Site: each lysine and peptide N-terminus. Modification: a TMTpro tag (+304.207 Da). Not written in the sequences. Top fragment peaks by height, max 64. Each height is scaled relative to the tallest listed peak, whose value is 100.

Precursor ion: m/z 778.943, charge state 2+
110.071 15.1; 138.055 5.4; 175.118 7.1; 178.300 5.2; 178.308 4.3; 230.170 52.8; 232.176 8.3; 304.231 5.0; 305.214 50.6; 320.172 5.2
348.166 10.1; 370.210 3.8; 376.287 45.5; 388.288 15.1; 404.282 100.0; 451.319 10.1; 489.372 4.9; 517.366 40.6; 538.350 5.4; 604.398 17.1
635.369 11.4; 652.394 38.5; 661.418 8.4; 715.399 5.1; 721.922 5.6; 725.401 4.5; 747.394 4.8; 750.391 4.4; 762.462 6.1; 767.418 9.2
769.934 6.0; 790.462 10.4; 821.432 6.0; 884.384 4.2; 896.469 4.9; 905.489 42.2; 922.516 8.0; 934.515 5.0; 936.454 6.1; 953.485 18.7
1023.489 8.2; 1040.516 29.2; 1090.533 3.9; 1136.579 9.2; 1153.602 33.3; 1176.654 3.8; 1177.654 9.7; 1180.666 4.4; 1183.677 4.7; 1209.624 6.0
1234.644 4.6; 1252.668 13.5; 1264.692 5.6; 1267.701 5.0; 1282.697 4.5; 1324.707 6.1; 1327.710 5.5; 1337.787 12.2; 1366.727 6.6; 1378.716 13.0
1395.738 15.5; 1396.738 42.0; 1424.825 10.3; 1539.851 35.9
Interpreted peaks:
  305.214 cleaved tag
  376.287 a1
  404.282 b1
  489.372 a2
  517.366 b2
  604.398 b3
  635.369 y3-NH3
  652.394 y3
  661.418 b4
  750.391 y4-NH3
  762.462 a5
  767.418 y4
  769.934 parent-H2O^2
  790.462 b5
  896.469 y5
  905.489 b6
  936.454 y6-NH3
  953.485 y6
  1023.489 y7-NH3
  1040.516 y7
  1136.579 y8-NH3
  1153.602 y8
  1337.787 b7
  1424.825 b8
Peptide: VLSGEDKSN (0.99)
Matched intensity: 58%
Bond coverage: 8 of 8
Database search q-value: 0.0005
Observed mass: 1555.871 Da
Termini: one end was not made by the enzyme
Order taken from the database: none

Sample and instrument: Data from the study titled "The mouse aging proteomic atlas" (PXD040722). This one is from Mus musculus. Sample details: strain: C57BL/6J; genotype: wild type; mixed in run: ages 6, 15, 24 and 30 months. Proteins were proteolysed with trypsin. Note that the instrument was Orbitrap Fusion Lumos.